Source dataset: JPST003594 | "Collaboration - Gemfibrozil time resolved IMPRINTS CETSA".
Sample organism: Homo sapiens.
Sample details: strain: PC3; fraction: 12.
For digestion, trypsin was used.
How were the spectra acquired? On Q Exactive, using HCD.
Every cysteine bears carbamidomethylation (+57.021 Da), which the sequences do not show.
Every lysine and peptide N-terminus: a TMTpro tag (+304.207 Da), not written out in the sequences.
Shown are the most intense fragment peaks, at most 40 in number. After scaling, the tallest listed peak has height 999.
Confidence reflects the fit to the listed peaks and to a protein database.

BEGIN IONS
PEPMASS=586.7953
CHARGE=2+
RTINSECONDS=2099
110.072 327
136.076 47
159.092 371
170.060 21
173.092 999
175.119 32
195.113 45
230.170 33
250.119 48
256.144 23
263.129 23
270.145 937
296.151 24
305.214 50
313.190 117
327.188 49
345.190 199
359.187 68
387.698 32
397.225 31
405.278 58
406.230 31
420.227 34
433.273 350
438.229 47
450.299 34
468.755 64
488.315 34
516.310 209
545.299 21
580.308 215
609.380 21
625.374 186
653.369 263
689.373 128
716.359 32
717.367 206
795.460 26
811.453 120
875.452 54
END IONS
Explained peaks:
173.092  y2
270.145  y3
433.273  b1
580.308  b2
717.367  b3
516.310  b2-CH4SO
653.369  b3-CH4SO
405.278  a1
689.373  a3
195.113  PP internal
110.072  immonium H
159.092  immonium W
305.214  tag ion
Sequence: QM[Oxidation]HWPPG
Posterior probability: 0.95
Chemical formula: C47[13C]7H78N12[15N]2O13S
Error: -0.7 ppm
Share of listed intensity explained: 74%
Bonds covered: 5 of 6